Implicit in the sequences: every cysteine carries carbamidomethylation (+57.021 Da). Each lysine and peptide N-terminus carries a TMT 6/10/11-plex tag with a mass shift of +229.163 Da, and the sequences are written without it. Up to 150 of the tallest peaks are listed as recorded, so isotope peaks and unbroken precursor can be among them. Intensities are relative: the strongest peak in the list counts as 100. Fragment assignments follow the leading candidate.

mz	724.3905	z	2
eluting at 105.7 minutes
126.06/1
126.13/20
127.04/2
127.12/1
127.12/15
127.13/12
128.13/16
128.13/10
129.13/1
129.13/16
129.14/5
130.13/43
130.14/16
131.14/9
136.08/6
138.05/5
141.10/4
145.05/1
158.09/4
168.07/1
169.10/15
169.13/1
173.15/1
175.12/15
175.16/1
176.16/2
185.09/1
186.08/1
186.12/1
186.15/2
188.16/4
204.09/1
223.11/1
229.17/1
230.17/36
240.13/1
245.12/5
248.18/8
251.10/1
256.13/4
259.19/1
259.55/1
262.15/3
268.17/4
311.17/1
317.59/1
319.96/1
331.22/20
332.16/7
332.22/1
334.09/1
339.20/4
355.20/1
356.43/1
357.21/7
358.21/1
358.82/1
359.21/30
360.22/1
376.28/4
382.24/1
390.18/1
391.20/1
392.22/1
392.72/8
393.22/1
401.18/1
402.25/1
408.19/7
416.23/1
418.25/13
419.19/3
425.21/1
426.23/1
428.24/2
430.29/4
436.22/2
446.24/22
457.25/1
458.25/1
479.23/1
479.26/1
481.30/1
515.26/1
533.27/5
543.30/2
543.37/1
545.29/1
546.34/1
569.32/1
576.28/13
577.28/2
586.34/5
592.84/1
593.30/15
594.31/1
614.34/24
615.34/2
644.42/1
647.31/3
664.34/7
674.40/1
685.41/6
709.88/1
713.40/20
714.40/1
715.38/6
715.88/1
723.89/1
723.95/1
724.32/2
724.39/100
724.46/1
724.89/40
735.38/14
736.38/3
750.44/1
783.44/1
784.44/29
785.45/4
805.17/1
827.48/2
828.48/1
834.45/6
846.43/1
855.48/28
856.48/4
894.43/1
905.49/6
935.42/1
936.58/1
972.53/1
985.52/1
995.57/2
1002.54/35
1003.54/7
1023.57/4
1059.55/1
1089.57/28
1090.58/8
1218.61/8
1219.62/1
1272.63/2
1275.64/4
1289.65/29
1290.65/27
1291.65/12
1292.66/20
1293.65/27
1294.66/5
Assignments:
175.12 → y1 +R
262.15 → y2 +S
425.21 → y3 +Y
593.30 → y5 +PA
664.34 → y6 +A
735.38 → y7 +A
834.45 → y8 +V
905.49 → y9 +A
1002.54 → y10 +P
1089.57 → y11 +S
545.29 → y11^2
359.21 → b1 +E
446.24 → b2 +S
543.30 → b3 +P
614.34 → b4 +A
713.40 → b5 +V
784.44 → b6 +A
855.48 → b7 +A
1023.57 → b9 +PA
158.09 → y1-17
245.12 → y2-17
408.19 → y3-17
479.23 → y4-17
576.28 → y5-17
647.31 → y6-17
985.52 → y10-17
428.24 → b2-18
331.22 → a1
418.25 → a2
586.34 → a4
685.41 → a5
827.48 → a7
995.57 → a9
715.38 → precursor-18^2
724.39 → precursor^2
141.10 → internal PA-28
169.10 → internal PA
185.09 → internal SP
223.11 → internal YS-28
240.13 → internal AAP
251.10 → internal YS
256.13 → internal SPA
268.17 → internal PAV
311.17 → internal AAPA
332.16 → internal PAY
339.20 → internal PAVA
355.20 → internal SPAV
419.19 → internal PAYS
136.08 → Y immonium
230.17 → cleaved tag
126.13 → reporter ion
127.12 → reporter ion
127.12 → reporter ion
127.13 → reporter ion
128.13 → reporter ion
128.13 → reporter ion
129.13 → reporter ion
129.13 → reporter ion
129.14 → reporter ion
130.13 → reporter ion
130.14 → reporter ion
131.14 → reporter ion
332.22 → a1 iso1
360.22 → b1 iso1
577.28 → y5-17 iso1
594.31 → y5 iso1
615.34 → b4 iso1
714.40 → b5 iso1
715.88 → precursor-18^2 iso1
724.89 → precursor^2 iso1
736.38 → y7 iso1
785.45 → b6 iso1
828.48 → a7 iso1
856.48 → b7 iso1
1003.54 → y10 iso1
1090.58 → y11 iso1
Proposed peptides:
- ESPAVAAPAYSR	0.99
Modifications: only the fixed ones
Molecular formula: C61[13C]4H103N16[15N]O20
Monoisotopic mass: 1446.7670 Da
Precursor mass error: -0.4 ppm
Matched intensity: 77%
Bonds covered: 10 of 11
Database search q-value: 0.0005
From protein: Heat shock protein beta-1 (HSPB1, P04792)
Position in protein: 64-75
Measured neutral mass: 1446.766 Da

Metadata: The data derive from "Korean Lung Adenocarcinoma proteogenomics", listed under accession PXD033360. Species sampled: Homo sapiens. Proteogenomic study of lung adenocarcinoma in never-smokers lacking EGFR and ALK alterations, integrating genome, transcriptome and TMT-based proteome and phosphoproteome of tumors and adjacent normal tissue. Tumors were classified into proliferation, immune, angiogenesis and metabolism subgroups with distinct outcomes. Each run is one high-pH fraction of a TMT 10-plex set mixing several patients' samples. Recorded for this sample: material: lung tissue; clinical group: never-smoker lung adenocarcinoma without EGFR or ALK alteration; extract: tryptic peptides, high-pH reversed-phase fraction, global proteome; fraction: 22. Enzymatic digestion was performed using trypsin. Tandem mass spectra were obtained on Q Exactive by means of HCD fragmentation.